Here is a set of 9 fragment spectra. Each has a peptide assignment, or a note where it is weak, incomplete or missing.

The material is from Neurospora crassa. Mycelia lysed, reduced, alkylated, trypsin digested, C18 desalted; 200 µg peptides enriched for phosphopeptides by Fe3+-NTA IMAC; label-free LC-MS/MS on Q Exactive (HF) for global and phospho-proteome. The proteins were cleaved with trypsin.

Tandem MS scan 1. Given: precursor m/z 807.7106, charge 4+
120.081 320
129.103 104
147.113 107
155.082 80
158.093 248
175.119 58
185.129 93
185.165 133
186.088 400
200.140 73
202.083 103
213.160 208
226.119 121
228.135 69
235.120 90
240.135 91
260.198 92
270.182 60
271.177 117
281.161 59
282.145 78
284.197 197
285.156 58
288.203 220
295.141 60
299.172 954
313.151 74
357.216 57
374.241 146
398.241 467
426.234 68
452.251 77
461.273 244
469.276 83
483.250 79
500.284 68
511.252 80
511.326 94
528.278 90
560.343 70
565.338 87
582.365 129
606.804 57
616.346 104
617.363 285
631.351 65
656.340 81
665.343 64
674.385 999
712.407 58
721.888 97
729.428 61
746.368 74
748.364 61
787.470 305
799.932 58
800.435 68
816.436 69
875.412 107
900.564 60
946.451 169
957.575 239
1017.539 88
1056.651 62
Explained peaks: none
Best candidate: unidentified

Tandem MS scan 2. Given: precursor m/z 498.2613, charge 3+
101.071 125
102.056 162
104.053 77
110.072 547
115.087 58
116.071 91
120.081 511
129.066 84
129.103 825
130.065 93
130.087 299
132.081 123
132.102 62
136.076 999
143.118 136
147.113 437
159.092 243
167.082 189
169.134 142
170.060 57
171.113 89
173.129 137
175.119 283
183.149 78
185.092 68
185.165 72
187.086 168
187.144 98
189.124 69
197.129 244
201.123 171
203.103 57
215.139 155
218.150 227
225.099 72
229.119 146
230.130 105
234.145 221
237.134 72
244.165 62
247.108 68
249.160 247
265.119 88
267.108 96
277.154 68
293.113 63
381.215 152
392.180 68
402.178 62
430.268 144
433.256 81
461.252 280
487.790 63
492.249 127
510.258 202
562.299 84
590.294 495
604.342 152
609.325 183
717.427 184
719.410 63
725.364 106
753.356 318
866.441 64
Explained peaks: 147.113 is y1, 218.150 is y2, 381.215 is y3, 510.258 is y4, 609.325 is y5, 129.103 is y1-H2O, 130.087 is y1-NH3, 201.123 is y2-NH3, 492.249 is y4-H2O, 461.252 is b4-H2O, 590.294 is b5-H2O, 753.356 is b6-H2O, 866.441 is b7-H2O, 102.056 is a1, 215.139 is a2, 229.119 is int. VE, 237.134 is int. VH, 249.160 is int. YL-CO, 265.119 is int. EY-CO, 267.108 is int. HE, 277.154 is int. YL, 293.113 is int. EY, 392.180 is int. VEY, 110.072 is imm H, 136.076 is imm Y
Best candidate: ELVHEYLVEYAK
Conf.: probable
PTMs: none
Mass error: +0.8 ppm
Share of listed intensity explained: 57%
Backbone bonds with an ion: 5 of 11
Protein: Flavin dependent monooxygenase (NCU03755, Q1K7B9)
Residues the ladder does not order: E1-L7

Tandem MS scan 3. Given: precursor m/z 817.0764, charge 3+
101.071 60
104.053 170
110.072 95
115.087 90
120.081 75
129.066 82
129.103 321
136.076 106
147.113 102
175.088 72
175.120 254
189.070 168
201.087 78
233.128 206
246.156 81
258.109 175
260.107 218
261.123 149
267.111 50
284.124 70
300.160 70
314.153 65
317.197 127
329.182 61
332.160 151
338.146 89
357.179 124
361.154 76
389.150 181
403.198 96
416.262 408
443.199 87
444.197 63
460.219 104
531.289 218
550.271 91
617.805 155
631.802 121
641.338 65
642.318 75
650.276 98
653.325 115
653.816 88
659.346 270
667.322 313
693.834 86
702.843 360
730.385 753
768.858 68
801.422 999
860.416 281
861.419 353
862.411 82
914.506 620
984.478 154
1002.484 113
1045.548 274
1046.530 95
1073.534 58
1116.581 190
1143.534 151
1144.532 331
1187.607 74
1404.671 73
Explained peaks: none
Best candidate: no reliable match

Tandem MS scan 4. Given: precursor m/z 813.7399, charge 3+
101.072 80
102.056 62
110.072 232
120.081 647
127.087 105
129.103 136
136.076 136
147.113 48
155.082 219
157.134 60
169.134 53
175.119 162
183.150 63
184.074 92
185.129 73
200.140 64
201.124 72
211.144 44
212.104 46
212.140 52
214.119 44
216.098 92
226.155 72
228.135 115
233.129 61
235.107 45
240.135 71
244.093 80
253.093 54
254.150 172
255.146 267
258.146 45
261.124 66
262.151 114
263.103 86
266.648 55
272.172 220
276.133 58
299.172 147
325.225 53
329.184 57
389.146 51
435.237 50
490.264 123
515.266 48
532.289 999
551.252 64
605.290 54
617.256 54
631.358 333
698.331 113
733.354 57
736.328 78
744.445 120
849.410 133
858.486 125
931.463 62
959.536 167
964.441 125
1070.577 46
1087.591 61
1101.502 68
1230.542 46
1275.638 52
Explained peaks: none
Best candidate: no confident match

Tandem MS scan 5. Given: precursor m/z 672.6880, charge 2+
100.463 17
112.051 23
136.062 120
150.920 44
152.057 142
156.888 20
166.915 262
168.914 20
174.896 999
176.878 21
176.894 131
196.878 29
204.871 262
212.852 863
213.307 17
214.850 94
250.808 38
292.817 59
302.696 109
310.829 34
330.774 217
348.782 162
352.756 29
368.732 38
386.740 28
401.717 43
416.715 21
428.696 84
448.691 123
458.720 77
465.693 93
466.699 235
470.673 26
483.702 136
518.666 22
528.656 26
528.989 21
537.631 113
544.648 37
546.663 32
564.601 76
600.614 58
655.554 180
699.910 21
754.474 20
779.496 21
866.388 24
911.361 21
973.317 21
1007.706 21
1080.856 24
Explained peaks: none
Best candidate: none found

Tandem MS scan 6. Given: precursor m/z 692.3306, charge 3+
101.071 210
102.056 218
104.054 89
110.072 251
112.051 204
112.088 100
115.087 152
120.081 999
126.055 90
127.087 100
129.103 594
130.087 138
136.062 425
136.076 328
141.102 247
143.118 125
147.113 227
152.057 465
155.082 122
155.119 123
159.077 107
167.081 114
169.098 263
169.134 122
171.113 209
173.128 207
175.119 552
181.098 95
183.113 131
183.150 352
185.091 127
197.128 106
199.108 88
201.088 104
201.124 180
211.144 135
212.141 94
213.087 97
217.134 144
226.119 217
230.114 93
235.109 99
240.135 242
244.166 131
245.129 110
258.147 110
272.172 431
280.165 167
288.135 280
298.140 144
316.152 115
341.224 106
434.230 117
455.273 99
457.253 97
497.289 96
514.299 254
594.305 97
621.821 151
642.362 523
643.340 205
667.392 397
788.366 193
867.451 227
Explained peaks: none
Best candidate: no reliable match

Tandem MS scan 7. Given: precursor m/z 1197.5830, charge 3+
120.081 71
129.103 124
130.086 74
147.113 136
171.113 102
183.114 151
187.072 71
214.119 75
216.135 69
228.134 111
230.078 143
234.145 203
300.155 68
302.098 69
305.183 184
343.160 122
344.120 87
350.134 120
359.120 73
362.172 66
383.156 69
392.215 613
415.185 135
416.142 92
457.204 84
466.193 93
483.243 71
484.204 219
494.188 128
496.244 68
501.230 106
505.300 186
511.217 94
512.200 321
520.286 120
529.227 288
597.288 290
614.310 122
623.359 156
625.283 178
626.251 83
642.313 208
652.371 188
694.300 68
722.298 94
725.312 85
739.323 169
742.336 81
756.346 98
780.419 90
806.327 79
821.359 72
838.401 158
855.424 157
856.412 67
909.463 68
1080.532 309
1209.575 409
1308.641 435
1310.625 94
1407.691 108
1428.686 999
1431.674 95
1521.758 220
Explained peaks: none
Best candidate: unidentified

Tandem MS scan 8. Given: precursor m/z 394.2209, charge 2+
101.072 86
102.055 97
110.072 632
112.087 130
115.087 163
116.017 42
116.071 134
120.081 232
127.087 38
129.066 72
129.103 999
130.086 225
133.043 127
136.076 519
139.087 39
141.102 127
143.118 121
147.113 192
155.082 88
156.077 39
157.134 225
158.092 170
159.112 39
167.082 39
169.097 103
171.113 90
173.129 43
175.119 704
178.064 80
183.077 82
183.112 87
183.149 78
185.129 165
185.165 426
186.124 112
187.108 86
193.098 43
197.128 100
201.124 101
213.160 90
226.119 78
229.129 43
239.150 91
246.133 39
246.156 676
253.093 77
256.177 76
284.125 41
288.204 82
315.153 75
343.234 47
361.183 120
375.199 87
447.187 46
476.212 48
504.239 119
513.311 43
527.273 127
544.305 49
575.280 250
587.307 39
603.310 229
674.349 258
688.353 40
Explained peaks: 175.119 is y1, 246.156 is y2, 375.199 is y3, 504.239 is y4, 603.310 is y5, 674.349 is y6, 185.129 is b2, 158.092 is y1-NH3, 229.129 is y2-NH3, 157.134 is a2, 102.055 is imm E, 112.087 is imm R-NH3
Best candidate: IAVEEAR
Conf.: probable
PTMs: none
Mass error: +4.7 ppm
Share of listed intensity explained: 30%
Backbone bonds with an ion: 6 of 6
Protein: Small ribosomal subunit protein mS23 (rsm25, Q873E4)
Residues the ladder does not order: none

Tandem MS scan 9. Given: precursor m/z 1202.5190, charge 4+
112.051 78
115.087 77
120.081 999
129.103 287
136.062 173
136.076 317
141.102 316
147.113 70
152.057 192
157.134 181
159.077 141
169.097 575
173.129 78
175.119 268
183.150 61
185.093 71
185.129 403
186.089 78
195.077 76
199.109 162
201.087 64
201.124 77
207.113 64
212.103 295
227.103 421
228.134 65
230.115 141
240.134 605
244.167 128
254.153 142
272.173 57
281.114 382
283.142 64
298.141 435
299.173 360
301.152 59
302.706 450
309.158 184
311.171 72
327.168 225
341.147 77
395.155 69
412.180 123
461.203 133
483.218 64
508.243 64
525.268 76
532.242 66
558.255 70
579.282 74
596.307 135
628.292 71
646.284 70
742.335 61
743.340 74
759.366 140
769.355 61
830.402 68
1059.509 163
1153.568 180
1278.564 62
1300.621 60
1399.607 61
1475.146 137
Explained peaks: none
Best candidate: no peptide assigned